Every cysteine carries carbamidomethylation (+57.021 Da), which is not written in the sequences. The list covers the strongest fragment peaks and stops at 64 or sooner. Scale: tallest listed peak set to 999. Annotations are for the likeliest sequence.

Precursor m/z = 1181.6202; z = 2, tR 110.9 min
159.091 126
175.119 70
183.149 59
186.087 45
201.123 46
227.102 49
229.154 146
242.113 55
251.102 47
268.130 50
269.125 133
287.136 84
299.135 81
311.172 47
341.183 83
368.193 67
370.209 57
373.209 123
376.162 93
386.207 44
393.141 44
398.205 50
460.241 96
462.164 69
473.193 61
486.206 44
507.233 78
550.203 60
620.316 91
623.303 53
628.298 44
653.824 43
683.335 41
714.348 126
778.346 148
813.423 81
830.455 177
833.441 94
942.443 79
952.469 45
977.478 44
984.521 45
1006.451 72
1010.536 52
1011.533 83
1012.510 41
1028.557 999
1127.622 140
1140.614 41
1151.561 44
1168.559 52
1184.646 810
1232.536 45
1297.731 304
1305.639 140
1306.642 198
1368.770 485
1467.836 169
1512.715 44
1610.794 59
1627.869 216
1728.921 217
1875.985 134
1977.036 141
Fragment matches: 175.119 y1 +R, 507.233 y3 +NW(diox), 620.316 y4 +I, 830.455 y6 +PI, 1028.557 y8 +PT, 1127.622 y9 +V, 1184.646 y10 +G, 1297.731 y11 +I, 1368.770 y12 +A, 1467.836 y13 +V, 1627.869 y14 +C, 1728.921 y15 +T, 1875.985 y16 +F, 1977.036 y17 +T, 186.087 b2 +GQ, 287.136 b3 +T, 386.207 b4 +V, 376.162 y2-NH3, 813.423 y6-NH3, 1010.536 y8-H2O, 1011.533 y8-NH3, 269.125 b3-H2O, 368.193 b4-H2O, 201.123 int TV, 159.091 imm. W
Interpretation: GQTVTFTCVAIGVPTPIINW(diox)R (highly likely)
Chemical formula: C106H168N28O31S
Theoretical neutral mass: 2361.2151 Da
Precursor error: +4.5 ppm
Matched intensity: 64%
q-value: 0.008
Species: Homo sapiens
Measured neutral mass: 2361.226 Da
Residues the ladder does not order: G1-Q2, P14-T15, P16-I17, N19-W20

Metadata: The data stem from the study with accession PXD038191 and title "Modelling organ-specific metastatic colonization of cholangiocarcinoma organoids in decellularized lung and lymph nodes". The sample analysed here came from Homo sapiens. Recorded for this sample: material: decellularized lung tissue. Protein cleavage by trypsin. Run on Orbitrap Fusion Lumos, fragmented with HCD.